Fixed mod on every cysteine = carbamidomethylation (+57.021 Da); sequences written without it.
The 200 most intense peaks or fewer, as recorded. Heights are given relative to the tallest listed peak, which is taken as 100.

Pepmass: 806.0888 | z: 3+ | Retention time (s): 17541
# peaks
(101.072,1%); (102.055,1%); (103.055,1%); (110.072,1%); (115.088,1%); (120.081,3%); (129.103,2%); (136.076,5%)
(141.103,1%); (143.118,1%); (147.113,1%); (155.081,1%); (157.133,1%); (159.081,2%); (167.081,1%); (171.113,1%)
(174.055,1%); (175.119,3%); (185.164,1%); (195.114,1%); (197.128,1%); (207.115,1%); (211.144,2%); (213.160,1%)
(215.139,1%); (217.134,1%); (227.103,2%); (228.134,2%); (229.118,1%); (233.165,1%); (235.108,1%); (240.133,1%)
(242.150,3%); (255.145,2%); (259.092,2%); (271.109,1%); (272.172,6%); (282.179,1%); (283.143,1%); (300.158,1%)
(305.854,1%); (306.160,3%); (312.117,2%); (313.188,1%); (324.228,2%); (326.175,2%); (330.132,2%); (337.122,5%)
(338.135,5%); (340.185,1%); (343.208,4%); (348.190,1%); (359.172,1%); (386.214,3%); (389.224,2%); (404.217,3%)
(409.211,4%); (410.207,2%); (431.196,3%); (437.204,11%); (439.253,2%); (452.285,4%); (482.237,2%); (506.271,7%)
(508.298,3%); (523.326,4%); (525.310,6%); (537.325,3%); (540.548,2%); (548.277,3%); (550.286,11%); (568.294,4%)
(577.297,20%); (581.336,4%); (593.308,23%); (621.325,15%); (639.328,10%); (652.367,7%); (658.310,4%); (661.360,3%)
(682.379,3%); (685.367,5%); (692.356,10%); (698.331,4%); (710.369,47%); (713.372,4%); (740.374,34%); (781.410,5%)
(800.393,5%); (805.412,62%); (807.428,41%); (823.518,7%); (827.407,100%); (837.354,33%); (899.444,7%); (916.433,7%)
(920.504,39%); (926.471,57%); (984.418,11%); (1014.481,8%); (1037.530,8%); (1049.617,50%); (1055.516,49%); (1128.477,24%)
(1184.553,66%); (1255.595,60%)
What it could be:
* EPEVLAAPLLQAEEVSFSYAPR | 0.99
Modifications: none
Theoretical neutral mass: 2415.2322 Da
Error: +5.1 ppm
Bond coverage: 16 of 21
Protein match: ATP-binding cassette sub-family F member 1 (BN1205_010090, A0A0F7URF8)
Measured neutral mass: 2415.245 Da
Residues whose order the peaks leave open: E1-P2, E3-L5, P8-L9, L10-Q11
Peak assignments: {"827.407": "y(7)", "1184.553": "y(10)", "1255.595": "y(11)", "926.471": "y(8)", "1055.516": "y(9)", "710.369": "b(7)", "920.504": "b(9)", "740.374": "y(6)", "593.308": "y(5)", "621.325": "b(6)-H2O", "550.286": "b(5)-H2O", "437.204": "b(4)-H2O", "639.328": "b(6)", "692.356": "b(7)-H2O", "506.271": "y(4)", "652.367": "internal-PLLQAE", "272.172": "y(2)", "136.076": "imm(Y)", "338.135": "b(3)-H2O", "568.294": "b(5)", "343.208": "y(3)", "523.326": "internal-PLLQA", "452.285": "internal-PLLQ", "120.081": "imm(F)", "682.379": "a(7)", "175.119": "y(1)", "242.150": "internal-LQ", "211.144": "internal-PL", "255.145": "y(2)-NH3", "227.103": "b(2)", "312.117": "internal-AEE-H2O", "330.132": "internal-AEE", "259.092": "internal-EE", "439.253": "internal-PEVL", "324.228": "internal-PLL", "313.188": "internal-LQA", "235.108": "internal-SF", "207.115": "internal-SF-CO", "282.179": "internal-APL", "185.164": "internal-VL-CO", "240.133": "internal-AAP", "213.160": "internal-VL", "229.118": "internal-EV", "102.055": "a(1)", "101.072": "imm(Q)"}

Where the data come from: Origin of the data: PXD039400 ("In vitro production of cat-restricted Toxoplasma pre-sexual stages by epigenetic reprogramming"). Organisms in this study: Homo sapiens and Toxoplasma gondii RH. Sample conditions: strain: RH AP2XII-1 mAID / AP2XI-2 mAID; material: infected human foreskin fibroblast cells; genotype: AP2XII-1 and AP2XI-2 conditional double knockdown (auxin-inducible degron); treatment: indole-3-acetic acid (AP2 depletion); time: 48 h; medium: DMEM with 10% fetal bovine serum. Digested with trypsin. Instrument | Q Exactive HF.